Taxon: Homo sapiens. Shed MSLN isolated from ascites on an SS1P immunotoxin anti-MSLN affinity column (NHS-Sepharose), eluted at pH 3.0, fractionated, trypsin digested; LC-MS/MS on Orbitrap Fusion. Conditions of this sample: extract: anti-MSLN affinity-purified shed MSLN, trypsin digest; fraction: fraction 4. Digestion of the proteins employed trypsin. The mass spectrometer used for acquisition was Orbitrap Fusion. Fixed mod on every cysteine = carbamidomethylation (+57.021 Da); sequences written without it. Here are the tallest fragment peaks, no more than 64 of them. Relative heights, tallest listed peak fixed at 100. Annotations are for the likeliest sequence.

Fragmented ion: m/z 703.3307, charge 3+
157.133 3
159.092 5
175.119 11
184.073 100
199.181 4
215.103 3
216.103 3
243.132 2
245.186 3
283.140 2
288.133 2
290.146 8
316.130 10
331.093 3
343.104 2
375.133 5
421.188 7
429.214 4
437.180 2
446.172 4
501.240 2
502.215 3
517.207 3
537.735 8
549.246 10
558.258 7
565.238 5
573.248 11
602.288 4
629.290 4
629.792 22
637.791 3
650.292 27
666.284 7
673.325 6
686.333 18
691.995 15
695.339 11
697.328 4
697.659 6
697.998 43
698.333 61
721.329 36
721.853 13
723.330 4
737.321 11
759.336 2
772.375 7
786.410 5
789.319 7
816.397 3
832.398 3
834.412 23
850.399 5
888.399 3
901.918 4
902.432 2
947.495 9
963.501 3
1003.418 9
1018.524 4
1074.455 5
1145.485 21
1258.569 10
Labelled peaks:
ion	m/z
y1 +R	175.119
y2 +D	290.146
y3 +M(+15.99)	437.180
y4 +Q	565.238
y5 +T	666.284
y6 +A	737.321
y7 +L	850.399
y8 +L	963.501
b2 +WE	316.130
b3 +L	429.214
b4 +E	558.258
b5 +A	629.290
b6 +C	789.319
b7 +V	888.399
b8 +D	1003.418
b9 +A	1074.455
b10 +A	1145.485
b11 +L	1258.569
y4-CH4SO	501.240
y6-CH4SO	673.325
y7-CH4SO	786.410
y7-H2O	832.398
y11-NH3^2+	602.288
a2	288.133
prec-H2O^3+	697.328
prec-NH3^3+	697.659
internal-CVD	375.133
internal-ACVD	446.172
Imm-W	159.092
Ranked matches:
* WELEACVDAALLATQM(+15.99)DR, probability 0.99
Modified residues: oxidation on M16
Formula: C89H142N24O31S2
Calculated mass: 2106.9714 Da
Mass error: -0.5 ppm
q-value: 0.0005
Protein's organism: Homo sapiens